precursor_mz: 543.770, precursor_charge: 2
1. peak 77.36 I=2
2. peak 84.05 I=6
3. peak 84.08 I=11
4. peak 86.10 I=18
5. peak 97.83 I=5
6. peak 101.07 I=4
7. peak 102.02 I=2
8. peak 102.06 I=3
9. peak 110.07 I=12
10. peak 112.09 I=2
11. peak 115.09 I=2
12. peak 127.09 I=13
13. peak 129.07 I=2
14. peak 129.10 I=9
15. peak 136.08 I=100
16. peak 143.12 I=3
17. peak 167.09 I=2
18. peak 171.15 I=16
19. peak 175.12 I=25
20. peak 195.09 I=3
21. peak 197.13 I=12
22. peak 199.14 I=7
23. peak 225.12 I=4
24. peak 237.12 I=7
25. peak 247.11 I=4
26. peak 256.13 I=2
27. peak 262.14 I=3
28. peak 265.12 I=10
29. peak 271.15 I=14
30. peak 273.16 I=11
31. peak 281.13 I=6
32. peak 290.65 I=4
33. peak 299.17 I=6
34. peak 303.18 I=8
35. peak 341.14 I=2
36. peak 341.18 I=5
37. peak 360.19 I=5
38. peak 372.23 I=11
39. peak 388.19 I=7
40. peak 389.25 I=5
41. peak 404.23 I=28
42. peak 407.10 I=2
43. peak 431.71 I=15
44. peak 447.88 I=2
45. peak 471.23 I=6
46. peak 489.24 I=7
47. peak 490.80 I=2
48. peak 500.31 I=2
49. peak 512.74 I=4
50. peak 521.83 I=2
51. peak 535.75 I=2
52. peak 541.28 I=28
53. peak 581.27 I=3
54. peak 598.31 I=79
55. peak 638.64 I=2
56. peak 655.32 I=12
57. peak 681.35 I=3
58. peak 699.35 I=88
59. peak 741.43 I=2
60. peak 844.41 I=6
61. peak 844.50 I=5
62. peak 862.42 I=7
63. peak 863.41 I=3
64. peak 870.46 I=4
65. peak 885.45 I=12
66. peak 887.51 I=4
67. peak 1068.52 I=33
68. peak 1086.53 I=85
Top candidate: [Gln->pyro-Glu]-QLYTGHTQR, near certain
Elemental formula: C47H71N15O15; Backbone bonds with an ion: 7 of 8; Protein: Citrate synthase (gltA, P14165); Position in protein: 411-419; Precursor neutral mass: 1085.525 Da; Residues whose order the peaks leave open: Q1-L2
Interpreted peaks:
84.05	a1
86.10	imm L/I
101.07	imm Q
110.07	imm H
112.09	imm R-NH3
136.08	imm Y
167.09	GH-CO internal
175.12	y1
195.09	GH internal
197.13	a2
225.12	b2
237.12	YT-CO internal
247.11	YT-H2O internal
262.14	y4-H2O²⁺
265.12	YT internal
271.15	y4²⁺
290.65	y5-H2O²⁺
303.18	y2
341.18	y6-H2O²⁺
360.19	a3
388.19	b3
404.23	y3
431.71	y7²⁺
471.23	b4-H2O
489.24	b4
541.28	y4
581.27	y5-NH3
598.31	y5
681.35	y6-H2O
699.35	y6
844.41	y7-H2O
862.42	y7
1086.53	precursor

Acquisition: Sample species: Pseudomonas aeruginosa BWHPSA046. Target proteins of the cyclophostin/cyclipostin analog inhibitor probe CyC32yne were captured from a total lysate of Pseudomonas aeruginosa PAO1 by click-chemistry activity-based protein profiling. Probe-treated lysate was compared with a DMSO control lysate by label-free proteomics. The sample: strain: PAO1; material: total cell lysate; extract: streptavidin enrichment of desthiobiotin-clicked proteins. Digest: trypsin. For these measurements the instrument was Q Exactive Plus. Where isotope peaks gave a fragment's charge, it was converted to its singly charged m/z.